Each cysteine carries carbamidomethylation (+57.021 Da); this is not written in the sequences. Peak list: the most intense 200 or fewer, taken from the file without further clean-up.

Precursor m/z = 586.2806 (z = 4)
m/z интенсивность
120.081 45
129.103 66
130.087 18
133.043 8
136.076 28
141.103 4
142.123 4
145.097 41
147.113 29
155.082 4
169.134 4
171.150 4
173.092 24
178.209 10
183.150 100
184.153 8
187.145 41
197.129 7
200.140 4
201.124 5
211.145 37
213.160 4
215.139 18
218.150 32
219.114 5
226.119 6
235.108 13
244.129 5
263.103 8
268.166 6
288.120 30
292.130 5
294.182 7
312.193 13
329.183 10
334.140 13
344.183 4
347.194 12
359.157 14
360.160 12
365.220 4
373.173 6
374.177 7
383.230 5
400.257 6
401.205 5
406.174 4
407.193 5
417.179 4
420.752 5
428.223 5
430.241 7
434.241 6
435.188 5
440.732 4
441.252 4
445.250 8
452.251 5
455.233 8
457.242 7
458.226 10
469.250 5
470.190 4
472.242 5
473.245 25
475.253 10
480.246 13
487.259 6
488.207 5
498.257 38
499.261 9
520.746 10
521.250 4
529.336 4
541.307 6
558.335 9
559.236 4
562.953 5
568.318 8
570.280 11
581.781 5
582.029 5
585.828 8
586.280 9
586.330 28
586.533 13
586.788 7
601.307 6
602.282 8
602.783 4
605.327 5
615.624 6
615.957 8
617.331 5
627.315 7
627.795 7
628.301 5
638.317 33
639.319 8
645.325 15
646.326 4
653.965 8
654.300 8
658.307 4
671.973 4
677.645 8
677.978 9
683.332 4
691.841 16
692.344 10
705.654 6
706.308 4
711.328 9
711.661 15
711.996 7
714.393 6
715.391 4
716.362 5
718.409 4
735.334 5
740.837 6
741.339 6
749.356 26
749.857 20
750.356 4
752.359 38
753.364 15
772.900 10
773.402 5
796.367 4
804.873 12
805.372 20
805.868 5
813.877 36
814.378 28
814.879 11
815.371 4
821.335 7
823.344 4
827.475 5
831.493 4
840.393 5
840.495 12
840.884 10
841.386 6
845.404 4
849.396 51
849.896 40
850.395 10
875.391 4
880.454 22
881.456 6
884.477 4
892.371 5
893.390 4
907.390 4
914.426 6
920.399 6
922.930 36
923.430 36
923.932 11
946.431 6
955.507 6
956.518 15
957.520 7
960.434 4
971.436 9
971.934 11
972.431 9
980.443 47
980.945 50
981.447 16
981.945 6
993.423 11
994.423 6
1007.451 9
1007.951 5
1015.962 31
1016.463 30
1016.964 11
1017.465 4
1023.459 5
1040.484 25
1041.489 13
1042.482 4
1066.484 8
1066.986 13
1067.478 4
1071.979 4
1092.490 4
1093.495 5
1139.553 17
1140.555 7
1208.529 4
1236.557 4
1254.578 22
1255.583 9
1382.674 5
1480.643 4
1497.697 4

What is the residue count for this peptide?
It contains 20 residues.

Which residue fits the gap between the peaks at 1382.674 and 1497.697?
With a residue mass of 115.027, aspartate (D) matches the gap of 115.023.

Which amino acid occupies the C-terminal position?
That is lysine (K).

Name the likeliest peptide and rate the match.
PLTADFAEDKDVCKNYQEAK, probability 0.99

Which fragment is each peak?
- 120.081: immonium F
- 129.103: y1-H2O+
- 130.087: y1-NH3+
- 133.043: immonium C(cam)
- 136.076: immonium Y
- 145.097: internal TA-CO
- 147.113: y1+
- 155.082: internal TA-H2O
- 173.092: internal TA
- 183.150: a2+
- 184.153: a2+ iso1
- 187.145: internal LT-CO
- 197.129: internal LT-H2O
- 200.140: y2-H2O+
- 201.124: y2-NH3+
- 211.145: b2+
- 215.139: internal LT
- 218.150: y2+
- 219.114: internal FA
- 235.108: internal DF-CO
- 244.129: internal DK
- 263.103: internal DF
- 288.120: internal TAD
- 292.130: internal YQ
- 294.182: b3-H2O+
- 312.193: b3+
- 329.183: y3-H2O+
- 334.140: internal ADF
- 347.194: y3+
- 359.157: internal DKD
- 365.220: b4-H2O+
- 373.173: internal EDK
- 383.230: b4+
- 401.205: internal LTAD
- 406.174: internal NYQ
- 435.188: internal TADF
- 440.732: y7++
- 457.242: y4-H2O+
- 458.226: y4-NH3+
- 475.253: y4+
- 480.246: b5-H2O+
- 488.207: internal EDKD
- 498.257: b5+
- 499.261: b5+ iso1
- 520.746: y8++
- 521.250: y8++ iso1
- 570.280: y9++
- 581.781: precursor-H2O++++
- 582.029: precursor-NH3++++
- 586.280: precursor++++
- 586.533: precursor++++ iso1
- 586.788: precursor++++ iso2
- 602.282: b11++
- 602.783: b11++ iso1
- 615.624: y15+++
- 615.957: y15+++ iso1
- 617.331: a6+
- 627.315: b6-H2O+
- 627.795: y10++
- 628.301: y10++ iso1
- 638.317: y5+
- 639.319: y5+ iso1
- 645.325: b6+
- 646.326: b6+ iso1
- 653.965: y16+++
- 654.300: y16+++ iso1
- 677.645: y17+++
- 677.978: y17+++ iso1
- 683.332: y11-NH3++
- 691.841: y11++
- 692.344: y11++ iso1
- 711.328: y18+++
- 711.661: y18+++ iso1
- 711.996: y18+++ iso2
- 716.362: b7+
- 735.334: y6-NH3+
- 740.837: y12-NH3++
- 741.339: y12-NH3++ iso1
- 749.356: y12++
- 749.857: y12++ iso1
- 750.356: y12++ iso2
- 752.359: y6+
- 753.364: y6+ iso1
- 804.873: y13-H2O++
- 805.372: y13-H2O++ iso1
- 805.868: y13-H2O++ iso2
- 813.877: y13++
- 814.378: y13++ iso1
- 814.879: y13++ iso2
- 815.371: y13++ iso3
- 840.393: y14-H2O++
- 840.884: y14-NH3++
- 841.386: y14-NH3++ iso1
- 845.404: b8+
- 849.396: y14++
- 849.896: y14++ iso1
- 850.395: y14++ iso2
- 880.454: y7+
- 881.456: y7+ iso1
- 922.930: y15++
- 923.430: y15++ iso1
- 923.932: y15++ iso2
- 960.434: b9+
- 971.436: y16-H2O++
- 971.934: y16-H2O++ iso1
- 972.431: y16-H2O++ iso2
- 980.443: y16++
- 980.945: y16++ iso1
- 981.447: y16++ iso2
- 981.945: y16++ iso3
- 1007.451: y17-NH3++
- 1007.951: y17-NH3++ iso1
- 1015.962: y17++
- 1016.463: y17++ iso1
- 1016.964: y17++ iso2
- 1017.465: y17++ iso3
- 1023.459: y8-NH3+
- 1040.484: y8+
- 1041.489: y8+ iso1
- 1042.482: y8+ iso2
- 1066.484: y18++
- 1066.986: y18++ iso1
- 1067.478: y18++ iso2
- 1139.553: y9+
- 1140.555: y9+ iso1
- 1254.578: y10+
- 1255.583: y10+ iso1
- 1382.674: y11+
- 1497.697: y12+